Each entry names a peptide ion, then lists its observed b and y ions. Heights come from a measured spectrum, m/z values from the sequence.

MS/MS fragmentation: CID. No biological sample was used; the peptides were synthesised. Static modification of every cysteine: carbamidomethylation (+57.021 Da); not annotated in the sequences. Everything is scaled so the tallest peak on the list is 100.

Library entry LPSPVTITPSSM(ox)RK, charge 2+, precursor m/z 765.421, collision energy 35
298.18 10 b3
303.21 6 y2
395.23 3 b4
450.25 5 y3
468.25 4 y8++
494.30 11 b5
518.78 8 y9++
537.28 12 y4
595.34 14 b6
616.84 100 y11++
624.31 7 y5
660.35 66 y12++
692.37 24 b13++
708.43 63 b7
708.88 63 y13++
721.37 85 y6
809.48 12 b8
822.41 67 y7
906.53 1 b9
935.50 25 y8
993.56 1 b10
1036.55 32 y9
1080.59 4 b11
1135.61 6 y10
1227.63 3 b12
1232.67 16 y11
1319.70 14 y12
1383.73 2 b13
1416.75 1 y13

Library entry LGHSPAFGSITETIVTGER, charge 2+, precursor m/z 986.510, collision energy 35
304.16 1 y2
308.17 4 b3
361.18 4 y3
395.20 20 b4
462.23 13 y4
492.26 1 b5
503.26 2 y9++
561.30 11 y5
563.29 4 b6
599.30 2 b12++
603.32 2 y11++
674.38 8 y6
705.37 2 y13++
706.36 2 b14++
710.36 13 b7
767.38 20 b8
775.43 16 y7
789.41 14 y15++
806.42 4 b16++
832.93 13 y16++
854.42 10 b9
899.45 6 b18++
901.46 66 y17++
904.47 10 y8
929.97 9 y18++
967.50 28 b10
1005.52 24 y9
1068.55 3 b11
1118.61 17 y10
1197.59 8 b12
1205.64 14 y11
1262.66 48 y12
1298.64 12 b13
1409.73 22 y13
1411.72 10 b14
1480.76 6 y14
1510.79 10 b15
1577.82 100 y15
1611.84 3 b16
1664.85 20 y16
1668.86 2 b17
1797.90 2 b18

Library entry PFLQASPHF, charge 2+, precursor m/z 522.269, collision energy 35
166.09 1 y1
244.12 2 y4++
245.13 57 b2
279.64 1 y5++
303.15 28 y2
358.21 28 b3
400.20 33 y3
400.21 33 y7++
439.73 83 b8++
473.74 3 y8++
486.27 28 b4
487.23 31 y4
557.31 24 b5
558.27 49 y5
644.34 12 b6
686.33 37 y6
741.39 9 b7
799.41 100 y7
878.45 3 b8
946.48 15 y8